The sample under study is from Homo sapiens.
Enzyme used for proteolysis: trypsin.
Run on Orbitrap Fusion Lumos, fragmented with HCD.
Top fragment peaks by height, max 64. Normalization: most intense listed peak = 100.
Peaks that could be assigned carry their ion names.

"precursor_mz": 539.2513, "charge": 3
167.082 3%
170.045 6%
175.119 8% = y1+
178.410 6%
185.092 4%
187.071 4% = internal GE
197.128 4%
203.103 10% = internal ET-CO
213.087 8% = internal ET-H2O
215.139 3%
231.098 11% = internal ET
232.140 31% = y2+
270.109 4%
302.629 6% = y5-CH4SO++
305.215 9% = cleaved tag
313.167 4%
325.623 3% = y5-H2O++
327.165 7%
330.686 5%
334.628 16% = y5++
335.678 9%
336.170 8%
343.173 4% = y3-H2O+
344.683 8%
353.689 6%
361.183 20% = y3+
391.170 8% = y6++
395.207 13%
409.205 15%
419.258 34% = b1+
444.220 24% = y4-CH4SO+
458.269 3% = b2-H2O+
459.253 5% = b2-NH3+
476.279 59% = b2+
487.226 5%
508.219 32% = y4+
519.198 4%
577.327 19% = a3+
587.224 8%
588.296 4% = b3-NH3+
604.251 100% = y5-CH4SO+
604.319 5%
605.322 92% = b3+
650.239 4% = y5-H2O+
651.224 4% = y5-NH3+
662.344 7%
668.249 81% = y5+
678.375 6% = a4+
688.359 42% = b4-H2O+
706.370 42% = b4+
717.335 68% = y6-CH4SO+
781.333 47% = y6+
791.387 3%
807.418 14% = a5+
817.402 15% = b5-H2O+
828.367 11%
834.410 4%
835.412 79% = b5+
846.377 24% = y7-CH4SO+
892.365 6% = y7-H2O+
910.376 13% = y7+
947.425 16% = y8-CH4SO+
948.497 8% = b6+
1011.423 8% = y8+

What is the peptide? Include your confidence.
(+304.21)-NGETELC(+57.02)M(+15.99)EGR
Reliability: 0.99

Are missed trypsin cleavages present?
No.